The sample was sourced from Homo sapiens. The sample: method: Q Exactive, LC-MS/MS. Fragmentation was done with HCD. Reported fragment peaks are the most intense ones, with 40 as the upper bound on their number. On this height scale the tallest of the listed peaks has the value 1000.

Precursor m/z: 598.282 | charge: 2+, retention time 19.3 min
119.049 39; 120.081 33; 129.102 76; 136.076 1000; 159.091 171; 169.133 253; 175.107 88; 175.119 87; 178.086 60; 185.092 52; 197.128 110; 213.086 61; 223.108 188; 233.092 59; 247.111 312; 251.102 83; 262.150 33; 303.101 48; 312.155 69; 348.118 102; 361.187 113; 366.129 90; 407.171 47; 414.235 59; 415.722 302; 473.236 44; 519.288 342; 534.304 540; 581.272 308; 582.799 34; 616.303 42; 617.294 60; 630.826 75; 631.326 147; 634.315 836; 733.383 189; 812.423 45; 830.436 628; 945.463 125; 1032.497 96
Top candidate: YSDPVDGSISR, 0.99
Molecular formula: C50H78N14O20
Calculated monoisotopic mass: 1194.5517 Da
Intensity explained: 69%
Bonds covered: 8 of 10
Protein match: Phosphoglucomutase-1 (PGM1, P36871)
Protein's organism: Homo sapiens
Residues the ladder does not order: G7-I9
Ions assigned: 175.119 = y1; 262.150 = y2; 519.288 = y5; 634.315 = y6; 733.383 = y7; 830.436 = y8; 415.722 = y8 2+; 945.463 = y9; 473.236 = y9 2+; 1032.497 = y10; 251.102 = b2; 366.129 = b3; 616.303 = y6-H2O; 617.294 = y6-NH3; 812.423 = y8-H2O; 233.092 = b2-H2O; 348.118 = b3-H2O; 223.108 = a2; 169.133 = PV-CO internal; 185.092 = DP-CO internal; 197.128 = PV internal; 213.086 = DP internal; 312.155 = DPV internal; 136.076 = imm. Y